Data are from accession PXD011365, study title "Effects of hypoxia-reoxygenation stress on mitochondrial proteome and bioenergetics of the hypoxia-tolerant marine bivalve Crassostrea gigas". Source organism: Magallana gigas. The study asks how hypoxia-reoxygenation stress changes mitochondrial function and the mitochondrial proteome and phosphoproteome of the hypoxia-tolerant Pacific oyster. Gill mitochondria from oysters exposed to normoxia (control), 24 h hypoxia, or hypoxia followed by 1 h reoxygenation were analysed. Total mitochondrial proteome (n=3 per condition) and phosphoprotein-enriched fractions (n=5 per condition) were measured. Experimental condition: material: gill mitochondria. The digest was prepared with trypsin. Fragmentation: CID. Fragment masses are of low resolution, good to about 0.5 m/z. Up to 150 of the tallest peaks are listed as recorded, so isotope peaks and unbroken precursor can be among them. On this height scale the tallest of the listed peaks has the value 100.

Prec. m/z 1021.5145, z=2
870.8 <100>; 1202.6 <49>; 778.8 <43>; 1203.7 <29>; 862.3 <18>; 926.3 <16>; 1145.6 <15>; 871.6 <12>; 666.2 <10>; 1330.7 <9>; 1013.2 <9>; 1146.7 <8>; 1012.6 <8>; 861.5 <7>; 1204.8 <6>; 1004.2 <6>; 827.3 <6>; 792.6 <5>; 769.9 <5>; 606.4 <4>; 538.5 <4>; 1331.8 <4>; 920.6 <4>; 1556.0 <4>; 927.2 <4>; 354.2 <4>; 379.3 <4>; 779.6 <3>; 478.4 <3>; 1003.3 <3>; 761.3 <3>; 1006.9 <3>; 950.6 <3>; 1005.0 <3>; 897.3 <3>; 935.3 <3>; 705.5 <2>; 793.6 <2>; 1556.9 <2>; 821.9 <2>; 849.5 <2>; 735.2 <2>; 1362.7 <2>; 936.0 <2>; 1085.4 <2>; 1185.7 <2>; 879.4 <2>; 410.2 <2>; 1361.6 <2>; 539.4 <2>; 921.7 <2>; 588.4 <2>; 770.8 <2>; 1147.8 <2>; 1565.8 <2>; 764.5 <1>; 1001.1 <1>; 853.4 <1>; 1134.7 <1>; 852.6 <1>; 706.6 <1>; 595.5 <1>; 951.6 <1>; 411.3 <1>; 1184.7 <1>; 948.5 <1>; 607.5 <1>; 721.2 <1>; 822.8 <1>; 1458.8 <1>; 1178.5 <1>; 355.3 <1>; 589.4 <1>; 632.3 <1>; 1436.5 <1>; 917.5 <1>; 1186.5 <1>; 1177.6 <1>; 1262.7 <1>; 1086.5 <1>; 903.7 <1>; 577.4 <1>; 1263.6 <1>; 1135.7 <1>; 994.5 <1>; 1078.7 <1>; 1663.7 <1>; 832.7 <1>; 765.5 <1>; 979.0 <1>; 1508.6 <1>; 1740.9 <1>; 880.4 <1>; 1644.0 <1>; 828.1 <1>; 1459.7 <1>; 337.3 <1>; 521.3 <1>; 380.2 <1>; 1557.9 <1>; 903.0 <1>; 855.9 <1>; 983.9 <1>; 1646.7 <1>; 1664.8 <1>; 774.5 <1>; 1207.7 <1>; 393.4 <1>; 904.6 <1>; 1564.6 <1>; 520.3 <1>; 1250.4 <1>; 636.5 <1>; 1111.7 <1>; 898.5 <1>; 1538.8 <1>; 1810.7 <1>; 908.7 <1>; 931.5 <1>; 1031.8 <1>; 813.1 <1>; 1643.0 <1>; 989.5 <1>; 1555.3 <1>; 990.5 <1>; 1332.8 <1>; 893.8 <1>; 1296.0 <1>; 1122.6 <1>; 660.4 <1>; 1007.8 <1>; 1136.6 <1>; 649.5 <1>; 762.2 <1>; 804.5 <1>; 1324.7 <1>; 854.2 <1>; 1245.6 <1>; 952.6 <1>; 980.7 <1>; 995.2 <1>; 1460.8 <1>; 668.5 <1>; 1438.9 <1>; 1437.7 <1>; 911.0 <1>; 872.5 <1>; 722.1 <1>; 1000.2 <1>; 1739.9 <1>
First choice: [+42.0106]-MEPSPQKGPQQSVQVFGR [very high]
PTMs: acetylation on the N-terminus; Elemental formula: C88H140N26O28S; Share of listed intensity explained: 60%; Cleavages seen: 13 of 17; Neutral mass: 2041.014 Da
Explained peaks:
y3 379.3
y3 isotope 380.2
y4 478.4
y5 606.4
y5 isotope 607.5
y12++ 666.2
y6 705.5
y6 isotope 706.6
y14++ 778.8
y7 792.6
y7 isotope 793.6
y15++ 821.9
y16-H2O++ 861.5
y16++ 870.8
y8 920.6
y8 isotope 921.7
y17++ 935.3
precursor-H2O++ 1012.6
y10 1145.6
y10 isotope 1146.7
y11 1202.6
y11 isotope 1203.7
y12 1330.7
y12 isotope 1331.8
y14 1556.0
y14 isotope 1556.9